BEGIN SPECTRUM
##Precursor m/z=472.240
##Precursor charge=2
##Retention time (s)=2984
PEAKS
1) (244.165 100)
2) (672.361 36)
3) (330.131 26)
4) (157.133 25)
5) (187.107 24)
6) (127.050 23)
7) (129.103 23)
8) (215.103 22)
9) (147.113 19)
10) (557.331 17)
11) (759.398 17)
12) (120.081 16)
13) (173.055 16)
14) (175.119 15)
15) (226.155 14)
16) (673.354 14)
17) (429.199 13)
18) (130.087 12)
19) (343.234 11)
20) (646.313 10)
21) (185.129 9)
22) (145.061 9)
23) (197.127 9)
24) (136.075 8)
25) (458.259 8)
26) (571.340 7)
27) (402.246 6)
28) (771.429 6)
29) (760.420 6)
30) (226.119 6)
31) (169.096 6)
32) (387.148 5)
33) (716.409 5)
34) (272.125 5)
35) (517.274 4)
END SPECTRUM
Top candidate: GDVDVDVPK
Confidence: near certain
Could also be: none found
Modified residues: none
Matched intensity: 68%
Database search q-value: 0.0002
Protein match: AHNAK nucleoprotein (Ahnak, A0ABK0LFP9)
Residues: 2221-2229
Ion assignments:
147.113	y1
244.165	y2
343.234	y3
458.259	y4
557.331	y5
672.361	y6
771.429	y7
173.055	b2
272.125	b3
387.148	b4
129.103	y1-18
130.087	y1-17
226.155	y2-18
145.061	a2
187.107	int DV-28
197.127	int VP
215.103	int DV
330.131	int DVD
429.199	int DVDV

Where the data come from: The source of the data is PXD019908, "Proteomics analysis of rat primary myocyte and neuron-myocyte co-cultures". The sample material stems from Rattus norvegicus. Recorded for this sample: material: neonatal cardiomyocyte and sympathetic neuron co-culture cells; treatment: co-culture with sympathetic stellate neurons. Digested with trypsin. The measurements were made on Q Exactive.